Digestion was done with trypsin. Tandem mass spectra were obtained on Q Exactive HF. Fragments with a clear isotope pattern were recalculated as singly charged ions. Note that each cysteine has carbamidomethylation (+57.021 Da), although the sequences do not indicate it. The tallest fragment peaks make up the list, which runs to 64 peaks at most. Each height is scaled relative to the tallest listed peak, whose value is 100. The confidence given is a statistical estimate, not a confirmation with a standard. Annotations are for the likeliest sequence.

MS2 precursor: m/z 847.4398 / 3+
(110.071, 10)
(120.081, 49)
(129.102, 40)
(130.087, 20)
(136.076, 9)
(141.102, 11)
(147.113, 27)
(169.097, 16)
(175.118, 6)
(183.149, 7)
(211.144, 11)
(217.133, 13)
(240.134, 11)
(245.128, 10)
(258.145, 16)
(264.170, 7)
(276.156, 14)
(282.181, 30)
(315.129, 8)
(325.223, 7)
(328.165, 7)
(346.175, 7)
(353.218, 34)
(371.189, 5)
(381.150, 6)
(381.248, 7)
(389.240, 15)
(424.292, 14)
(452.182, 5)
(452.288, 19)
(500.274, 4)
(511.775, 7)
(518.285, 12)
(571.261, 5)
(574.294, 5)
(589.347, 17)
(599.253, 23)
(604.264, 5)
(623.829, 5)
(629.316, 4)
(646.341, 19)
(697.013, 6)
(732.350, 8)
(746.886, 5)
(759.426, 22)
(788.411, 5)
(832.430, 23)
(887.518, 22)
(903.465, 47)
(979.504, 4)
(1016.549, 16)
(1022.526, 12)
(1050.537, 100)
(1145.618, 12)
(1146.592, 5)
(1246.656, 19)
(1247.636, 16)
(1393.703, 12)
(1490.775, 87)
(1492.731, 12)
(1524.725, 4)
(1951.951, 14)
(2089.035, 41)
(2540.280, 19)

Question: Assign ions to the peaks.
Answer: 1050.537: b11; 1490.775: y12; 120.081: F immonium; 903.465: b10; 2089.035: y18; 129.102: y1-H2O; 353.218: b4; 282.181: b3; 147.113: y1; 832.430: b9; 759.426: y6; 887.518: y7; 130.087: y1-NH3; 646.341: y5; 452.288: b5; 1246.656: y10; 589.347: b6; 258.145: y2-H2O; 1016.549: y8; 169.097: b2; 389.240: y3; 276.156: y2; 424.292: a5; 1951.951: y17; 217.133: internal-FP-CO; 518.285: y4; 1145.618: y9; 1393.703: y11; 141.102: a2; 211.144: internal-PL; 110.071: H immonium; 245.128: internal-FP; 315.129: internal-GADA; 328.165: internal-PFT-H2O; 346.175: internal-PFT; 183.149: internal-PL-CO; 381.248: internal-PLAV; 264.170: b3-H2O; 325.223: a4; 381.150: internal-HGAD; 604.264: internal-PFTEE; 623.829: y10++; 574.294: b12++; 629.316: y5-NH3; 500.274: y4-H2O

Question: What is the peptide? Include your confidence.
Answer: APLAVHGADAFPFTEEKIQELEK
Conf.: 99%

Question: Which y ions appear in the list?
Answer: y1, y2, y3, y4, y5, y6, y7, y8, y9, y10, y11, y12, y17 and y18.